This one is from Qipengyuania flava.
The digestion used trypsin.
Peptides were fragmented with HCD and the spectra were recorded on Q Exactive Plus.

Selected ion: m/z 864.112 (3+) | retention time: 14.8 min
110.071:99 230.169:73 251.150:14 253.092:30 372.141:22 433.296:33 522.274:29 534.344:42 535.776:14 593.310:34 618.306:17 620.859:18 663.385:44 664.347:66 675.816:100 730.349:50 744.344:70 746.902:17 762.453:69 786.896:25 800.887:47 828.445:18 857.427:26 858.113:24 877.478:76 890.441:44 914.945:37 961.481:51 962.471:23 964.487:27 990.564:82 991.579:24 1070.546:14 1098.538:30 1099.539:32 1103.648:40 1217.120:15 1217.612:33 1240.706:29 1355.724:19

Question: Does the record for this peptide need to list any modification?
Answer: Yes, namely a TMT 6/10/11-plex tag on the N-terminus and a TMT 6/10/11-plex tag on K19.

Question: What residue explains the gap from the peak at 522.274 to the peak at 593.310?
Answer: Here the gap is 71.036, a match for alanine (A) with its residue mass of 71.037.

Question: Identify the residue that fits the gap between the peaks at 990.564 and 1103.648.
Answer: It works out to 113.084, which fits leucine or isoleucine (L/I) (residue mass 113.084).

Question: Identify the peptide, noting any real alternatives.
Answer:
* [TMT6plex]-YEAAPEAHHDHLIDVETGK[TMT6plex] [near certain, 99%]

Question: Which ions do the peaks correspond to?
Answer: 675.82: b10^2; 110.07: Imm-H; 990.56: y7; 877.48: y6; 230.17: intact tag; 744.34: b11^2; 762.45: y5; 664.35: b4; 961.48: b7; 800.89: b12^2; 890.44: b6; 663.39: y4; 534.34: y3; 1103.65: y8; 914.95: b14^2; 593.31: b3; 433.30: y2; 1099.54: b8 M+1; 1098.54: b8; 253.09: internal HD; 522.27: b2; 1240.71: y9; 857.43: b13^2; 858.11: p-H2O^3; 1355.72: y10; 620.86: y9^2; 618.31: b9^2; 746.90: y11^2; 251.15: internal HL; 1070.55: a8

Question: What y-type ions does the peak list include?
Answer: y2, y3, y4, y5, y6, y7, y8, y9, y10 and y11.

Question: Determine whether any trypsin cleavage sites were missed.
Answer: Zero missed sites.

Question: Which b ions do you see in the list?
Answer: b2, b3, b4, b6, b7, b8, b9, b10, b11, b12, b13 and b14.

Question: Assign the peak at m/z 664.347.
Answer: The peak at m/z 664.347 is b4: the first 4 residues (YEAA), charge 1+.